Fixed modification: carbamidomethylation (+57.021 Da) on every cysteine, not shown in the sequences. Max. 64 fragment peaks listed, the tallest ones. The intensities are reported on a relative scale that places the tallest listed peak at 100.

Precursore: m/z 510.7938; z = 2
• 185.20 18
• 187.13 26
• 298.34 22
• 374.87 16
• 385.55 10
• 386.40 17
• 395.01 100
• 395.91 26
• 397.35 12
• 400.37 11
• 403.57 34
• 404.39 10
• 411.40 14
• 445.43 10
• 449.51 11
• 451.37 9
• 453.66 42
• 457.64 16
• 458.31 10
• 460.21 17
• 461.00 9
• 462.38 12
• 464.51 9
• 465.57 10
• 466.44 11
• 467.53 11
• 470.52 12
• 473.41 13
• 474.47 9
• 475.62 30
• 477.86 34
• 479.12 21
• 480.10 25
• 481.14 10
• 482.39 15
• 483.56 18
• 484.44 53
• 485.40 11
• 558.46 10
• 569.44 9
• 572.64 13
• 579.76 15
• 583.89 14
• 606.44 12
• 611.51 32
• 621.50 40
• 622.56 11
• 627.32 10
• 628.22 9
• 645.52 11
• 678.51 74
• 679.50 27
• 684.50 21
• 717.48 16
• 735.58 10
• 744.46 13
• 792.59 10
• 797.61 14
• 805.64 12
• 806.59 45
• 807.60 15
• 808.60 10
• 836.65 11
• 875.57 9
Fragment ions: 678.51: y6 | 484.44: y4 | 806.59: y7 | 621.50: y5 | 679.50: y6 iso1 | 298.34: y2 | 185.20: y1 | 807.60: y7 iso1 | 606.44: b6-H2O | 397.35: y3 | 485.40: y4 iso1 | 836.65: b8 | 400.37: b4 | 466.44: y4-H2O | 622.56: y5 iso1
Likeliest peptide: TLQGHSVIR(+10.01), almost certain
PTMs: a heavy SILAC label on R9 | Precursor error: -2.1 ppm | Bonds covered: 7 of 8 | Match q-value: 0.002 | Measured neutral mass: 1019.573 Da

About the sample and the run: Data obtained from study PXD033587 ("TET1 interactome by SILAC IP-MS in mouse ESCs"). organism=Mus musculus. The sample: material: embryonic stem cells; silac mix: empty vector IP (light) vs Tet1 FLAG IP (heavy). Digestion of the proteins employed trypsin. Fragmentation was carried out by CID, with LTQ Orbitrap Velos as the instrument. Fragment masses are of low resolution, good to about 0.5 m/z.